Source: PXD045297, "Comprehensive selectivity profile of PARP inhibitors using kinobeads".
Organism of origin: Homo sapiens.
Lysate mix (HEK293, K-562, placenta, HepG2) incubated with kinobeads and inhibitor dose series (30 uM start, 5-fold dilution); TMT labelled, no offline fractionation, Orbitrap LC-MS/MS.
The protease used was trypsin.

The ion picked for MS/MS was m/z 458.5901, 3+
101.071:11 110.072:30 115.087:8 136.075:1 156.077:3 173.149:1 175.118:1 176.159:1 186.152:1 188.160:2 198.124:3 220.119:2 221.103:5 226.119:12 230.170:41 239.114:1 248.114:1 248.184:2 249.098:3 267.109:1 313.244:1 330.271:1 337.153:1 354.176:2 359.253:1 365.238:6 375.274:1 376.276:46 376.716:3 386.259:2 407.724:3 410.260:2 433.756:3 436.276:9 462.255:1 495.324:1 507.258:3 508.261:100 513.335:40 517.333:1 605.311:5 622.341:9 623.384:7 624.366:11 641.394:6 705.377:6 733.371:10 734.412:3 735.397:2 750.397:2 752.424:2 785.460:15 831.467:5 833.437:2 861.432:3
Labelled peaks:
b2: 508.26
y1: 376.28
whole tag: 230.17
y2: 513.34
immonium H: 110.07
int(PQ): 226.12
immonium Q: 101.07
y3-NH3: 624.37
b4: 733.37
y3-H2O: 623.38
a1: 365.24
a4: 705.38
y3: 641.39
b3: 605.31
y4-NH3 2+: 376.72
y5 2+: 433.76
b5: 861.43
int(PQ-CO): 198.12
a5: 833.44
int(PQQ): 354.18
y4-NH3: 752.42
y2-H2O: 495.32
immonium Y: 136.08
y1-NH3: 359.25
Candidates, best first:
1) [+229.1629]-YDPQQHK[+229.1629] (prob. 98%)
PTMs: a TMT 6/10/11-plex tag on the N-terminus and a TMT 6/10/11-plex tag on K7
Theoretical neutral mass: 1372.7505 Da
Precursor mass error: -1.5 ppm
Bond coverage: 5 of 6
Source protein: Atypical kinase COQ8A, mitochondrial (COQ8A, Q8NI60)
Neutral mass: 1372.748 Da
Order not shown by the fragments: Y1-D2